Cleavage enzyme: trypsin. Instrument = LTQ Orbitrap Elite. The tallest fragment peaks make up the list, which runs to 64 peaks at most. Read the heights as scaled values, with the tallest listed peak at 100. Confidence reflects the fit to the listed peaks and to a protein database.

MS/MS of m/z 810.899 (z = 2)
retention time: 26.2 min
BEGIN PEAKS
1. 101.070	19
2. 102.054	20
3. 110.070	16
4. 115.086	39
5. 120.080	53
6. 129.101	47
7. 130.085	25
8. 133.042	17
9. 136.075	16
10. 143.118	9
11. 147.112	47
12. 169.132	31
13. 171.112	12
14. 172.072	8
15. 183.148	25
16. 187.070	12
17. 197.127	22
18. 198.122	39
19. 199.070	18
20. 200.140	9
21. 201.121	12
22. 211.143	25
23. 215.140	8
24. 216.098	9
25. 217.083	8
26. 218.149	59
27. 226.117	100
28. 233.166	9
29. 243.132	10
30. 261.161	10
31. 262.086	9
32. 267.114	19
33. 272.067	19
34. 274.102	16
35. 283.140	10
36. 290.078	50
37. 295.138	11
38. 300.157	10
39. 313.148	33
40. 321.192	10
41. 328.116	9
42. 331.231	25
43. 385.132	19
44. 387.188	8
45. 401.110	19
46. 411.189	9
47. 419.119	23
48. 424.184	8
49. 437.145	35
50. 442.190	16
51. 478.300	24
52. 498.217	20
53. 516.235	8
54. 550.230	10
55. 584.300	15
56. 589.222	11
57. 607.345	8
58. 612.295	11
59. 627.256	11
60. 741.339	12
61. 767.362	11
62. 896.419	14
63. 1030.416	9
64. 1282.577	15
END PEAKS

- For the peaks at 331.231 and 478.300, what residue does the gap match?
  The observed gap, 147.069, agrees with the residue mass of phenylalanine (F), 147.068.

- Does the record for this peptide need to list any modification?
  Yes, the following: carbamidomethylation on C9.

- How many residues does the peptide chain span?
  14 residues in total.

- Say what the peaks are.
  - y1, 147.112
- y2, 218.149
- y3, 331.231
- y4, 478.300
- y5, 607.345
- y7, 896.419
- b2, 211.143
- b6, 612.295
- y1-H2O, 129.101
- y1-NH3, 130.085
- y2-H2O, 200.140
- y2-NH3, 201.121
- b3-H2O, 321.192
- a2, 183.148
- a6, 584.300
- int. SEG, 274.102
- int. PQS-H2O, 295.138
- int. PQS, 313.148
- int. SEGL, 387.188
- int. EC[Carbamidomethyl]E-H2O, 401.110
- int. EC[Carbamidomethyl]E, 419.119
- int. C[Carbamidomethyl]EF, 437.145
- int. PQSE, 442.190
- int. C[Carbamidomethyl]EFL, 550.230
- immonium Q, 101.070
- immonium E, 102.054
- immonium F, 120.080
- immonium C(cam), 133.042

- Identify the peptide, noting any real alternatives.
  IPQSEGLEC[Carbamidomethyl]EFLAK (prob. 99%)

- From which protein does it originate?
  cystathionine beta-synthase (CLF_110105, G7YK97, Clonorchis sinensis), residues 707 to 720; the same sequence is also encoded elsewhere (other genes: 1).

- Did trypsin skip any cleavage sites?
  Count: 0.

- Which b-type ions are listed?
  b2 and b6.